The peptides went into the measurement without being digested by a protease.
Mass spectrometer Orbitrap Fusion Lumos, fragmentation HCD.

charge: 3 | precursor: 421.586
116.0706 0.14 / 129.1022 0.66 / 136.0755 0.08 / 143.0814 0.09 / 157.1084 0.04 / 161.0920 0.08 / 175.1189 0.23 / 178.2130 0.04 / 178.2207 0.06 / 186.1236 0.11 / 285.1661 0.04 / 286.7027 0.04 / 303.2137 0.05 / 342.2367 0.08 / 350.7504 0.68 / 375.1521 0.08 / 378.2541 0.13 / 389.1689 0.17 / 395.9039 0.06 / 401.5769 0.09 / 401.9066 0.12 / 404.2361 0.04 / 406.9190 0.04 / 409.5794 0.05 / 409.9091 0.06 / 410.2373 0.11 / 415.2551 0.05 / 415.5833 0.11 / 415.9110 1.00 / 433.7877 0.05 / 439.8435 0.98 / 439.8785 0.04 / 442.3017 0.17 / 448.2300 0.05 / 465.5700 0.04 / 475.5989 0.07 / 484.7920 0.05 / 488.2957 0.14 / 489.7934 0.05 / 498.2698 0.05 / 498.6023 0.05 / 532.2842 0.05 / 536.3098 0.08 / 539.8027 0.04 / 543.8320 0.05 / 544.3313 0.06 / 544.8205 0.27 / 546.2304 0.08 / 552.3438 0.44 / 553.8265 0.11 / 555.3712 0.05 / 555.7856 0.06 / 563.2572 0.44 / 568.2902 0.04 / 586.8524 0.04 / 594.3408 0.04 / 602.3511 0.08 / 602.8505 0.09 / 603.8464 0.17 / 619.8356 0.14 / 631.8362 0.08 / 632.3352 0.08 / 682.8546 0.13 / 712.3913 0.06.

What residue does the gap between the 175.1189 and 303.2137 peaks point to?
Gap: 128.0948 | Match: lysine (K) | Residue mass: 128.0950

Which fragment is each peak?
136.08 [imm Y], 157.11 [y1-H2O], 175.12 [y1], 285.17 [b2], 286.70 [y4++], 303.21 [y2], 342.24 [y5-NH3++], 350.75 [y5++], 415.58 [precursor-H2O+++], 415.91 [precursor-NH3+++], 448.23 [b3], 489.79 [y7++], 536.31 [b8-NH3++], 544.82 [b8++], 546.23 [b4-NH3], 553.83 [y8++], 555.37 [y4-NH3], 563.26 [b4]

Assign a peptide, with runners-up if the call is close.
RQYDKLRKR 0.99

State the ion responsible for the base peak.
m/z 415.9110 is precursor-NH3+++: the whole peptide after loss of ammonia.

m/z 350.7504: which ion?
The ion y5++ gives the peak at m/z 350.7504; it corresponds to the last 5 residues (KLRKR), charge 2+.

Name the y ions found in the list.
y1, y2, y4, y5, y7 and y8.

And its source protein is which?
Tubulin gamma-1 chain (TUBG1, P23258), residues 393 to 401.